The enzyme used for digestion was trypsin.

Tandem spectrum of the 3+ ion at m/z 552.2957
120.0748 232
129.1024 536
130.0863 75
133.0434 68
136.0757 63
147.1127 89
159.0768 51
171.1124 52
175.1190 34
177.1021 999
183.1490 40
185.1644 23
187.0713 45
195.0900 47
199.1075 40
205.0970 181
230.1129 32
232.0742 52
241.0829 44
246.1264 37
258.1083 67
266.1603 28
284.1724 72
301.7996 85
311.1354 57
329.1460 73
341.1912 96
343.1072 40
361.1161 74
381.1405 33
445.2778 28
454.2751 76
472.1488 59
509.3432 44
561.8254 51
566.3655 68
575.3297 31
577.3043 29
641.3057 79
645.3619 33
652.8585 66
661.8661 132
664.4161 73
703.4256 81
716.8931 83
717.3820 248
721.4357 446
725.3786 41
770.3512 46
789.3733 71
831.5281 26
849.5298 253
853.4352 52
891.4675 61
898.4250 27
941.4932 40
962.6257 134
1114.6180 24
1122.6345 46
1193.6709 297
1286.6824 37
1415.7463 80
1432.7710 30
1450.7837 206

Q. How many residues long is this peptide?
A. Peptide length = 15 residues.

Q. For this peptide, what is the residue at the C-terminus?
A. Lysine (K).

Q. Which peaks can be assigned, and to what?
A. 129.1024 (y1-18), 130.0863 (y1-17), 133.0434 (immonium C(cam)), 147.1127 (y1), 171.1124 (internal-LG), 177.1021 (a2), 205.0970 (b2), 230.1129 (internal-QE-28), 232.0742 (internal-AC(cam)), 258.1083 (internal-QE), 266.1603 (y2-18), 284.1724 (y2), 311.1354 (internal-QEA-18), 329.1460 (internal-QEA), 341.1912 (y3), 343.1072 (internal-EAC(cam)-18), 361.1161 (internal-EAC(cam)), 454.2751 (y4), 561.8254 (y10(2+)), 652.8585 (y12-18(2+)), 661.8661 (y12(2+)), 664.4161 (y6), 716.8931 (y13-18(2+)), 717.3820 (y13-17(2+)), 721.4357 (y7), 849.5298 (y8), 962.6257 (y9), 1122.6345 (y10), 1193.6709 (y11), 1432.7710 (y13-18), 1450.7837 (y13)

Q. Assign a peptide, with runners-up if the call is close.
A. GFQEAC(cam)IKGPLLGHK
Reliability: 99%
Not ruled out: none

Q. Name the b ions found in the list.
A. b2.

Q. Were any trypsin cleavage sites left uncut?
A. 1 (after K8).

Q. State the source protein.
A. Elongation factor G, mitochondrial (MEF1, A0A8S9A0X7), residues 643 to 657.

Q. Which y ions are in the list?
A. y1, y2, y3, y4, y6, y7, y8, y9, y10, y11, y12 and y13.